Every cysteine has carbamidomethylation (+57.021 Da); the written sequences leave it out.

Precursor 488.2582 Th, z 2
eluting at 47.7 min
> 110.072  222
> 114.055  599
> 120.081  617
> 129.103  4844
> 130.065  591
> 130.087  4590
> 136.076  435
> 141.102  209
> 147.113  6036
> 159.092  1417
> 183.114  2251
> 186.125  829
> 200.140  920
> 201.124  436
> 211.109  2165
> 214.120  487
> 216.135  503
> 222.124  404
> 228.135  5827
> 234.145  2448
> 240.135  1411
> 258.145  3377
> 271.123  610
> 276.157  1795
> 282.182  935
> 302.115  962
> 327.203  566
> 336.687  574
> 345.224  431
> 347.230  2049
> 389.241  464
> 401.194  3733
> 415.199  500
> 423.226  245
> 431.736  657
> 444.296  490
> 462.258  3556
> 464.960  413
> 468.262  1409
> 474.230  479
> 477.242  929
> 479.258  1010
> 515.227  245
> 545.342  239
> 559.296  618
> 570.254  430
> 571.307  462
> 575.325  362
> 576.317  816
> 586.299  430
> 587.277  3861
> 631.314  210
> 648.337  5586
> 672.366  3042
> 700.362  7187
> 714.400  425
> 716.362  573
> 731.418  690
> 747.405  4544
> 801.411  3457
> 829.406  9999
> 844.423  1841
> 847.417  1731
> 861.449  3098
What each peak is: y(1) 147.11 | y(2) 234.15 | y(3) 347.23 | y(4) 462.26 | y(5) 648.34 | y(6) 747.41 | y(7) 861.45 | b(2) 228.14 | b(3) 327.20 | y(1)-H2O 129.10 | y(1)-NH3 130.09 | y(2)-H2O 216.14 | y(5)-NH3 631.31 | y(7)-NH3 844.42 | b(2)-NH3 211.11 | a(2) 200.14 | parent-NH3^2+ 479.26 | int. LS-H2O 183.11 | int. NV-CO 186.13 | int. LS 201.12 | int. NV 214.12 | int. WD 302.12 | int. WDL 415.20 | int. NVWD 515.23 | imm W 159.09
Leading candidate: LNVWDLSK via the M+1 peak - 90%
Mods: none | Elemental formula: C45H71N11O13 | Theoretical neutral mass: 973.5233 Da | Intensity explained: 51% | Stretches of unproven order: none

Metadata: Organism(s): Homo sapiens. Proteolysis was carried out with trypsin. These are HCD spectra.